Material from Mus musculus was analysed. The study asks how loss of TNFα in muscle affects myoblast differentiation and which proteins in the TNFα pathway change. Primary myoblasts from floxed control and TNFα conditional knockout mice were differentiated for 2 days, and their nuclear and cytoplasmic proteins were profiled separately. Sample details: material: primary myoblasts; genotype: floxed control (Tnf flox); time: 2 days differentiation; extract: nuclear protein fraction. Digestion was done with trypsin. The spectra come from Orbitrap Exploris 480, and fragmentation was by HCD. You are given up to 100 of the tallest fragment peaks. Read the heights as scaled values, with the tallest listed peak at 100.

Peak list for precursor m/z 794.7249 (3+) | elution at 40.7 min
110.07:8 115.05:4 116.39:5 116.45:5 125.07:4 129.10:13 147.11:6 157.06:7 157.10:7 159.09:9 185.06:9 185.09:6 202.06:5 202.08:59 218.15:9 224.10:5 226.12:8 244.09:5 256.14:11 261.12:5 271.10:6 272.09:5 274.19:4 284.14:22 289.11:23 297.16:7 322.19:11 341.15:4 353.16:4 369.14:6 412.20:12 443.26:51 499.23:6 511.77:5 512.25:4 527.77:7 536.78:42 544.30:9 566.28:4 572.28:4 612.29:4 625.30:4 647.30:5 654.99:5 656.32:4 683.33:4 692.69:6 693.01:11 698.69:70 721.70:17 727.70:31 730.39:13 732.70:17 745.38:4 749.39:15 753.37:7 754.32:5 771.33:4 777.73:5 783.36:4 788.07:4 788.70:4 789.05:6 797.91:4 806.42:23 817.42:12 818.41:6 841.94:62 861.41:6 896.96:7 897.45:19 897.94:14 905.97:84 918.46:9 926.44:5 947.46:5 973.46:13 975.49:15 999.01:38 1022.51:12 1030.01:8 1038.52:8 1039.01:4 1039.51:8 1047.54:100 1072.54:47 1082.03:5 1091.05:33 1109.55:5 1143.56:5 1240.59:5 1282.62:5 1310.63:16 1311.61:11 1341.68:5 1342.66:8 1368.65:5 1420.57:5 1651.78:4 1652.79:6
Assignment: SNSPWQANRPTAPGTSWTPQAK - 0.99
Mods: none; Elemental formula: C104H156N32O33; Calculated monoisotopic mass: 2381.1513 Da; Mass error: +0.7 ppm; Explained intensity: 77%; Backbone bonds with an ion: 18 of 21; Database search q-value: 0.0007; From protein: Cyclin-G-associated kinase (Gak, Q99KY4); Residues: 1114-1135; Protein's organism: Mus musculus; Observed mass: 2381.153 Da
Labelled peaks: 147.11 y1+; 218.15 y2+; 443.26 y4+; 544.30 y5+; 730.39 y6+; 817.42 y7+; 918.46 y8+; 975.49 y9+; 1072.54 y10+; 536.78 y10++; 1143.56 y11+; 572.28 y11++; 1341.68 y13+; 749.39 y14++; 806.42 y15++; 841.94 y16++; 905.97 y17++; 999.01 y18++; 1047.54 y19++; 698.69 y19+++; 1091.05 y20++; 727.70 y20+++; 202.08 b2+; 289.11 b3+; 771.33 b7+; 1310.63 b12+; 1652.79 b16+; 129.10 y1-H2O+; 527.77 y10-H2O++; 797.91 y15-NH3++; 896.96 y17-H2O++; 897.45 y17-NH3++; 1038.52 y19-H2O++; 1039.01 y19-NH3++; 1082.03 y20-H2O++; 185.06 b2-NH3+; 271.10 b3-H2O+; 272.09 b3-NH3+; 369.14 b4-NH3+; 754.32 b7-NH3+; 647.30 b12-NH3++; 261.12 a3+; 789.05 precursor-NH3+++; 157.10 int. SP-CO; 185.09 int. SP; 226.12 int. PQ; 256.14 int. PW-CO; 284.14 int. PW; 297.16 int. PQA; 412.20 int. PWQ; 499.23 int. SPWQ; 159.09 immonium W; 1039.51 y19-NH3++ M+1